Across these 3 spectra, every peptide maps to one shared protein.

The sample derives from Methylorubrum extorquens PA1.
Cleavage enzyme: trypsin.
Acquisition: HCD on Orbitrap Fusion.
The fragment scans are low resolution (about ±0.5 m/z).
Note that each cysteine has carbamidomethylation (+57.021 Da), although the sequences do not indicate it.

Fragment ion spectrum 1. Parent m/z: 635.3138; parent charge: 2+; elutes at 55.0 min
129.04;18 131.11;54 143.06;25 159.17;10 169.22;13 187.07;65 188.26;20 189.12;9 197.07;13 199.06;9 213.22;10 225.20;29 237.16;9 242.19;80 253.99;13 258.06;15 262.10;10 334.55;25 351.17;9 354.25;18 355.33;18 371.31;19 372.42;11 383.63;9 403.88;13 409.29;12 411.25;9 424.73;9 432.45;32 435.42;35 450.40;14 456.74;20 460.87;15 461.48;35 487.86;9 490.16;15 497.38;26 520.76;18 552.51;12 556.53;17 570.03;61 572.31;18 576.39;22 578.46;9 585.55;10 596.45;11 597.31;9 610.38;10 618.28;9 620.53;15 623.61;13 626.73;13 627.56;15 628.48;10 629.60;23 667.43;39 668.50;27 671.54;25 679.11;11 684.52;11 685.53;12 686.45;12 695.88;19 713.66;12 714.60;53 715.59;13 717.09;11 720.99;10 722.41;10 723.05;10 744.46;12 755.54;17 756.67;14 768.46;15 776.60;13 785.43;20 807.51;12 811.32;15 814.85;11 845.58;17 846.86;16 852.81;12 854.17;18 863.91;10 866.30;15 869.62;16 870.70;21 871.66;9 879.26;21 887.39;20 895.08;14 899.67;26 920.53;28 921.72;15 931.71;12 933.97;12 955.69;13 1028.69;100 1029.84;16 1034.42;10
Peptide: LQENASAFFSR
How sure: high
Assignments: {"b2": 242.19, "b3": 371.31, "y3": 409.29, "y4 or b5": 556.53, "precursor-H2O++": 626.73, "y5": 627.56, "y6": 714.60, "y6 isotope": 715.59, "y7": 785.43, "y8": 899.67, "y9": 1028.69, "y9 isotope": 1029.84}

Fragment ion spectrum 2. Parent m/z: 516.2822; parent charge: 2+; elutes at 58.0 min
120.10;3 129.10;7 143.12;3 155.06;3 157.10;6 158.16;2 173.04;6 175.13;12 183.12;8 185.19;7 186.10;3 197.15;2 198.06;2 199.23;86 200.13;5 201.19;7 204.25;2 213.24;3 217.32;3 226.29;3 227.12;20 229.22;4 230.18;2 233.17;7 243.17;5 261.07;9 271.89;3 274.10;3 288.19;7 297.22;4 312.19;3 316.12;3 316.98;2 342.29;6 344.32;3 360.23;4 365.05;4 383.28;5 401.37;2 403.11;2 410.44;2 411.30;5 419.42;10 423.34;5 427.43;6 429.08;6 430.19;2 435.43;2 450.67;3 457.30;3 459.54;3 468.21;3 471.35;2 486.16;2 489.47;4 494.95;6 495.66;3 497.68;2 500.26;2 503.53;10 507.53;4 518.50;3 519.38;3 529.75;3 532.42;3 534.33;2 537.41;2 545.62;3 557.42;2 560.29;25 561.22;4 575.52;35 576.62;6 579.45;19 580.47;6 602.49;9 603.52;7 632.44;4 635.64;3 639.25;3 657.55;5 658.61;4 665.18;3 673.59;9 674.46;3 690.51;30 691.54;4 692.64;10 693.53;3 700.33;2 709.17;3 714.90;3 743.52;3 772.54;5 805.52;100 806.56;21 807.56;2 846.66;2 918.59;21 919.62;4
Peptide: ILDDGVMLR
How sure: high
Assignments: {"y1": 175.13, "a2": 199.23, "b2": 227.12, "b3": 342.29, "y3": 419.42, "b4": 457.30, "y4": 518.50, "y5": 575.52, "y5 isotope": 576.62, "y6-NH3": 673.59, "y6-NH3 isotope": 674.46, "y6": 690.51, "y6 isotope": 691.54, "y7": 805.52, "y7 isotope": 806.56, "y8": 918.59, "y8 isotope": 919.62}

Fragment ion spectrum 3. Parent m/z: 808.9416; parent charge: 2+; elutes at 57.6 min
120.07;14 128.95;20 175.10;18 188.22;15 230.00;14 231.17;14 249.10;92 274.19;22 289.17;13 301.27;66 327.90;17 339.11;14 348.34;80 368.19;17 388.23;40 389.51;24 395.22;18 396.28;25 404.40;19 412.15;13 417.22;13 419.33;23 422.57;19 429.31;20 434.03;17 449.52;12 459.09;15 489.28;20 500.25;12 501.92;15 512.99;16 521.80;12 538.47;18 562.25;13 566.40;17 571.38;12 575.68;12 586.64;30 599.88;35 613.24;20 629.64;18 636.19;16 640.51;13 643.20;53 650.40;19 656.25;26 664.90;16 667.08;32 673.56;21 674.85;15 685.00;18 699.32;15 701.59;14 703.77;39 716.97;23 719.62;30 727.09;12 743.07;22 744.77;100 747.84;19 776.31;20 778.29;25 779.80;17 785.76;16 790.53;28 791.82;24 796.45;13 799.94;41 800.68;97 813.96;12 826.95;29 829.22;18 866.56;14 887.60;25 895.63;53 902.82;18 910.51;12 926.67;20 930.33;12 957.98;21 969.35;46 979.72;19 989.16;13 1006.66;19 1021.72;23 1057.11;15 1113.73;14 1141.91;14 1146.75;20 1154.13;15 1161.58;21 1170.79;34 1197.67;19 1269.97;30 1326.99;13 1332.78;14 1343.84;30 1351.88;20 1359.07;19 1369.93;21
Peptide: EYRGTLAGLPGVEVR
How sure: fairly high
Assignments: {"y1": 175.10, "y2": 274.19, "y9++ or b3": 449.52, "b4-NH3": 489.28, "y14++": 744.77, "precursor-H2O++": 799.94, "b12-NH3": 1197.67, "b13": 1343.84}

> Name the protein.
ATP phosphoribosyltransferase (hisG, A0A1P8QWN9).

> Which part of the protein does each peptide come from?
LQENASAFFSR (16-26), EYRGTLAGLPGVEVR (39-53), ILDDGVMLR (195-203).

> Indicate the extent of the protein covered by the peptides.
Sequence coverage: 35/325 residues, 11%.